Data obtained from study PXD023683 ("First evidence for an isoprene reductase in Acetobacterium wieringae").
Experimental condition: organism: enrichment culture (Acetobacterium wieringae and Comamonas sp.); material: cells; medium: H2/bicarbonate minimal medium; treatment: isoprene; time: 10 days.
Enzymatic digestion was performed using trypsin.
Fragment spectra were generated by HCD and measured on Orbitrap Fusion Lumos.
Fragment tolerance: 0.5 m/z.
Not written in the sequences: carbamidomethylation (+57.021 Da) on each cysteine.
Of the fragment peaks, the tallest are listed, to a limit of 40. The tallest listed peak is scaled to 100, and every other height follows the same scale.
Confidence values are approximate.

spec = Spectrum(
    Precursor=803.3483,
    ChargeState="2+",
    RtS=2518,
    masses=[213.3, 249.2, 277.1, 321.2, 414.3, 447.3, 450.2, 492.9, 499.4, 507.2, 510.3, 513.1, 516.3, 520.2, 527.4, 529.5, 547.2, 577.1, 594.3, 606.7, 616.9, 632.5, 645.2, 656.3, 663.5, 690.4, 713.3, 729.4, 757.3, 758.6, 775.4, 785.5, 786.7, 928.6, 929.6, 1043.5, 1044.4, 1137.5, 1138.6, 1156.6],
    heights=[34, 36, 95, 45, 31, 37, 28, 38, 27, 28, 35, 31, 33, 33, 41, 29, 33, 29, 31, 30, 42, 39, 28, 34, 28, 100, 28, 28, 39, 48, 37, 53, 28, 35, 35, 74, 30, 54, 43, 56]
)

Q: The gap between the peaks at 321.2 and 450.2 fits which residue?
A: Observed 129.0, residue mass 129.0, matched to glutamate (E).

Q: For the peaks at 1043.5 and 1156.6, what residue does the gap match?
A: A difference of 113.1 is observed; it matches leucine or isoleucine (L/I), residue mass 113.1.

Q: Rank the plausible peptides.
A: [+42.0106]-MFELDGNYDNFAK [0.99]

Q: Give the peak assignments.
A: 321.2 [b2]; 450.2 [b3]; 594.3 [y5]; 757.3 [y6]; 928.6 [y8]; 1043.5 [y9]; 1044.4 [y9 isotope]; 1156.6 [y10]